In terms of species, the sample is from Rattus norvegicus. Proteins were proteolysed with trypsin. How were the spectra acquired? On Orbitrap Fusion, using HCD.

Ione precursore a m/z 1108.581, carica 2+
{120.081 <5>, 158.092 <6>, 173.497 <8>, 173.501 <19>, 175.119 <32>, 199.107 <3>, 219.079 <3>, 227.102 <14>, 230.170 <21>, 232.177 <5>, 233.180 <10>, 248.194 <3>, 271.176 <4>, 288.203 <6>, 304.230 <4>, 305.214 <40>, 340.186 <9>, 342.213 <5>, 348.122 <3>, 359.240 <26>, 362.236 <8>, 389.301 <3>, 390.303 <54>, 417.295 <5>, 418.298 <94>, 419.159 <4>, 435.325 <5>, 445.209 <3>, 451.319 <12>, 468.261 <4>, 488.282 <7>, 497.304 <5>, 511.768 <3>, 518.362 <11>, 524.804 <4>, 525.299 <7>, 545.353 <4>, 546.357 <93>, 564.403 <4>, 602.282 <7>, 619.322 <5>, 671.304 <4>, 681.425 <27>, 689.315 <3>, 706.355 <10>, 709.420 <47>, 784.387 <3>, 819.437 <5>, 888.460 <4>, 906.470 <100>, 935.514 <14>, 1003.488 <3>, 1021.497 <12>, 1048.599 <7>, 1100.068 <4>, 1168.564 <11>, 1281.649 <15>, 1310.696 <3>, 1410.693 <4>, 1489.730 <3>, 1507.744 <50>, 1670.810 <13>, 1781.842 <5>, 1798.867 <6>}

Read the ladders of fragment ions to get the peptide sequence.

Since the precursor at m/z 1108.581 has charge 2+, its neutral mass is 2215.147 Da.

The y ions, taken from the C-terminus, build up from water plus a proton (19.018):
y1 175.119: +156.101 = R
y2 288.203: +113.084 = L/I
y3 359.240: +71.037 = A
y4 488.282: +129.042 = E
y5 619.322: +131.040 = M
y6 706.355: +87.033 = S
y7 819.437: +113.082 = L/I
y8 906.470: +87.033 = S
y9 1021.497: +115.027 = D
y10 1168.564: +147.067 = F
y11 1281.649: +113.085 = L/I
y12 1410.693: +129.044 = E
y13 1507.744: +97.051 = P
y14 1670.810: +163.066 = Y
y15 1798.867: +128.057 = Q
From the final y ion to the full peptide (MH+): 417.29 = L/I with the terminal +304.21

b-ion ladder, read starting at the N-terminus, from a single proton (1.007):
b1 418.298: +417.291 = L/I with the terminal +304.21
b2 546.357: +128.059 = Q
b3 709.420: +163.063 = Y
b5 935.514: +226.094 = possibly E + P
b6 1048.599: +113.085 = L/I
b8 1310.696: +262.097 = possibly D + F, or M + M

Matched peptide: (tmtpro)-LQYPELFDSLSMEALR. Calculated mass: 2215.152 Da. These steps cannot tell L from I.

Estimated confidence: very high, 99%
Ion assignments:
- y1, 175.119
- y2, 288.203
- y3, 359.240
- y4, 488.282
- y5, 619.322
- y6, 706.355
- y7, 819.437
- y8, 906.470
- y9, 1021.497
- y10, 1168.564
- y11, 1281.649
- y12, 1410.693
- y13, 1507.744
- y14, 1670.810
- y15, 1798.867
- b1, 418.298
- b2, 546.357
- b3, 709.420
- b5, 935.514
- b6, 1048.599
- b8, 1310.696
- y1-17, 158.092
- y2-17, 271.176
- y3-17, 342.213
- y8-18, 888.460
- y9-18, 1003.488
- y13-18, 1489.730
- y15-17, 1781.842
- a1, 390.303
- a2, 518.362
- a3, 681.425
- prec-17(2+), 1100.068
- PE-28 internal, 199.107
- SM internal, 219.079
- PE internal, 227.102
- PEL internal, 340.186
- SME internal, 348.122
- SMEA internal, 419.159
- MEAL internal, 445.209
- PELFD internal, 602.282
- PELFDS internal, 689.315
- F immonium, 120.081
- cleaved tag, 305.214